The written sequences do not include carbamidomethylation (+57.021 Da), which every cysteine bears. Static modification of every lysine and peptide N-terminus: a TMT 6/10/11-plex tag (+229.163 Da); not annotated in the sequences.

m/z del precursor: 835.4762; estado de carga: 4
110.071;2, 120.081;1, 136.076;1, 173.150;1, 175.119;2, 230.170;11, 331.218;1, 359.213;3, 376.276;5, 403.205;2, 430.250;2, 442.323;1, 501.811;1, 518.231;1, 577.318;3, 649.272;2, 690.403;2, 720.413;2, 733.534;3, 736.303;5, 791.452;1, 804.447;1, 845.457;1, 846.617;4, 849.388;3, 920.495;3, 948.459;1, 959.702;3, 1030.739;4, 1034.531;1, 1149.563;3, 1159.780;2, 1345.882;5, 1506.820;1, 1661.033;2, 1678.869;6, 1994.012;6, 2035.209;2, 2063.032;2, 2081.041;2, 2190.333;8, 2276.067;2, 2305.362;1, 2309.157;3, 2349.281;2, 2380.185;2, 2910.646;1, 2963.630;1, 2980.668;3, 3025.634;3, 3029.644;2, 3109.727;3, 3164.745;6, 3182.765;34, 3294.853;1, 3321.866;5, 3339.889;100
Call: EAFLNTEDKGDSLDSVEALIKK (confident, 99%)
Modifications: only the fixed ones | Chemical formula: C137[13C]16H252N30[15N]4O47 | Monoisotopic mass: 3337.8792 Da | Error: -1.1 ppm | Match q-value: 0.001 | Protein: Spectrin alpha chain, non-erythrocytic 1 (SPTAN1, Q13813) | Observed mass: 3337.876 Da | Stretches of unproven order: T6-E7, G10-D11, S12-D14
Assignments: 120.08 is Imm-F | 230.17 is tag ion | 331.22 is a1 | 359.21 is b1 | 376.28 is y1 | 430.25 is b2 | 577.32 is b3 | 690.40 is b4 | 733.53 is y2 | 804.45 is b5 | 846.62 is y3 | 959.70 is y4 | 1030.74 is y5 | 1034.53 is b7 | 1149.56 is b8 | 1159.78 is y6 | 1345.88 is y8 | 1506.82 is b9 | 1661.03 is y11 | 1678.87 is b11 | 1994.01 is b14 | 2063.03 is b15-H2O | 2081.04 is b15 | 2190.33 is y14 | 2305.36 is y15 | 2309.16 is b17 | 2380.19 is b18 | 2963.63 is b21 | 2980.67 is y21

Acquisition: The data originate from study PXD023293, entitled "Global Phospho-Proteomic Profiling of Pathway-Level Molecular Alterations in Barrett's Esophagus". Sampled organism(s): Homo sapiens. Digestion protease: trypsin. Spectra from Q Exactive HF-X. Fragments with a clear isotope pattern were recalculated as singly charged ions.